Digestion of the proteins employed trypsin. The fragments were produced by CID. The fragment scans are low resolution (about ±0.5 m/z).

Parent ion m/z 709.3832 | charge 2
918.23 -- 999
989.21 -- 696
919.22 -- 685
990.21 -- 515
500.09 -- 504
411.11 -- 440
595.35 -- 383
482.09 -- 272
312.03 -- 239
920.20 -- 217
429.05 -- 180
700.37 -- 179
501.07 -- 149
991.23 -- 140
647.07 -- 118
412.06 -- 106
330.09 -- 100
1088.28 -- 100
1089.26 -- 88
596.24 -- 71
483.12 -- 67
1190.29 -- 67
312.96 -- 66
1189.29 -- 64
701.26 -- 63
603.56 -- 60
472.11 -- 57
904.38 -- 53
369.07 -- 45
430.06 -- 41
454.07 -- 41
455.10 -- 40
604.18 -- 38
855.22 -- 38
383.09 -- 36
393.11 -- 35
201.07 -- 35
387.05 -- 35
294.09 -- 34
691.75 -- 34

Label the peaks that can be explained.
{"y2": 294.09, "y3": 393.11, "y8": 918.23, "y9": 989.21, "y10": 1088.28, "y11": 1189.29, "y11 2+": 595.35, "b3": 330.09, "b4": 429.05, "b5": 500.09, "b3-H2O": 312.03, "b5-H2O": 482.09, "a2": 201.07, "a5": 472.11, "y7 2+ or b4-H2O": 411.11, "precursor-H2O 2+": 700.37, "b4 M+1": 430.06, "b5-H2O M+1": 483.12, "b5 M+1": 501.07, "y8 M+1": 919.22, "y9 M+1": 990.21}

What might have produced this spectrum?
DITVAPGEEIVFK
Estimated probability: 99%

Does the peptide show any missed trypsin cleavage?
None present.

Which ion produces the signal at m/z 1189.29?
The peak at m/z 1189.29 is y11: the last 11 residues (TVAPGEEIVFK), charge 1+.

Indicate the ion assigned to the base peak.
Ion y8 is the peak at m/z 918.23: the last 8 residues (PGEEIVFK), charge 1+.